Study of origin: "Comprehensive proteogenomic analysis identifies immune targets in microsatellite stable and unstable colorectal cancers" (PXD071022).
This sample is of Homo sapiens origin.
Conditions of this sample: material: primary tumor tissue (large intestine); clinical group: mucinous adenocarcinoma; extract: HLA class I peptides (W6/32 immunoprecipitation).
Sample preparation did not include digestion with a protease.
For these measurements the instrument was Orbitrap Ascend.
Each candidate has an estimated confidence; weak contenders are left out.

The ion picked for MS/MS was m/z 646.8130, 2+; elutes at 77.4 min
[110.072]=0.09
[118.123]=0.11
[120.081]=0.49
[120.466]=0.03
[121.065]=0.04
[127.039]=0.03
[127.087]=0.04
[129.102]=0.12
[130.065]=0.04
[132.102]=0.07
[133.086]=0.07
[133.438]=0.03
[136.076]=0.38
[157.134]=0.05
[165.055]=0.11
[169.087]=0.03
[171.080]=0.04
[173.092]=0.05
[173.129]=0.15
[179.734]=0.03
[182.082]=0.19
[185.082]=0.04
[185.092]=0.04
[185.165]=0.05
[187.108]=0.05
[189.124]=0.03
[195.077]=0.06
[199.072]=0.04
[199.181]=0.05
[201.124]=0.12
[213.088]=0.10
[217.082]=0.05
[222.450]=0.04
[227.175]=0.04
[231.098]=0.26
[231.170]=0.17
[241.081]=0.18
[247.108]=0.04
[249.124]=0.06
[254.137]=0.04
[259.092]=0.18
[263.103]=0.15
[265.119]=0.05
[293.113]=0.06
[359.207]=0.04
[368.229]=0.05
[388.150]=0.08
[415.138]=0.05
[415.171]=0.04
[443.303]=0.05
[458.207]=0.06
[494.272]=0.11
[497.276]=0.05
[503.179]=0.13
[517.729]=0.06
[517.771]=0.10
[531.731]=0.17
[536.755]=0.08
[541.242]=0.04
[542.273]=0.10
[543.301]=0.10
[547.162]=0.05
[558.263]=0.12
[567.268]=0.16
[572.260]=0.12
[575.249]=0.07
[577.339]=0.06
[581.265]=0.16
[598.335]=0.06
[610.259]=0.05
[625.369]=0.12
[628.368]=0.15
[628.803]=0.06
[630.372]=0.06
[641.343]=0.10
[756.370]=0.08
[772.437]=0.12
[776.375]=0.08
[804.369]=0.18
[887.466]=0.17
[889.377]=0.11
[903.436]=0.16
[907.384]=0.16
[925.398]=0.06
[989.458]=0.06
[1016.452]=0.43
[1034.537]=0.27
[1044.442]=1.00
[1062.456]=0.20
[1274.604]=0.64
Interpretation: EEFDFKEHVI [0.99]
Molecular formula: C60H85N13O19; Share of listed intensity explained: 45%; Bond coverage: 8 of 9; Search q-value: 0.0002; Protein match: Terminal uridylyltransferase 7 (TUT7, Q5VYS8); Species: Homo sapiens
Peaks accounted for:
ion	m/z
b8-H2O	1044.442
imm F	120.081
y8	1034.537
a2	231.098
b8	1062.456
b2-H2O	241.081
b2	259.092
b8^2+	531.731
y7	887.466
y2	231.170
b7-H2O	907.384
b9^2+	581.265
int FD	263.103
b4-H2O	503.179
b9-H2O^2+	572.260
y6	772.437
y5	625.369
int KEHV	494.272
y8^2+	517.771
int FKEH	542.273
imm H	110.072
b3-H2O	388.150
y1	132.102
b7	925.398
y3	368.229
y4	497.276